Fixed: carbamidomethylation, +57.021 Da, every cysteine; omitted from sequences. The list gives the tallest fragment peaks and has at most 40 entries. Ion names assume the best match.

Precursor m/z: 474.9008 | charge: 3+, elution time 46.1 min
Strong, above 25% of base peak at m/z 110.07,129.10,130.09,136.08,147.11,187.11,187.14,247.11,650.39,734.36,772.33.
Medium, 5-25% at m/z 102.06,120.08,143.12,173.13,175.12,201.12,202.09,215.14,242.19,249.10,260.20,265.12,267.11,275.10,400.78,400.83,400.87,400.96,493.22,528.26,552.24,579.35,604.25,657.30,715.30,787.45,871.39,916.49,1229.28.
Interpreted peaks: 147.11: y1 +K, 260.20: y2 +L, 579.35: y5 +YGV, 650.39: y6 +A, 787.45: y7 +H, 916.49: y8 +E, 129.10: y1-H2O, 130.09: y1-NH3, 242.19: y2-H2O, 275.10: b2-H2O, 102.06: a1, 265.12: a2, 110.07: immonium H, 136.08: immonium Y
Best match: EYDVEHAYGVLK (confidence 99%)
Chemical formula: C65H95N15O21; Intensity explained: 46%; Taxon: Schistosoma mansoni; Observed mass: 1421.681 Da

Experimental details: Species: Schistosoma mansoni. The sample: material: esophageal fragment of adult worm; time: adult, 45 days after mouse infection. The digesting enzyme was trypsin. Mass spectrometer used: Q Exactive HF.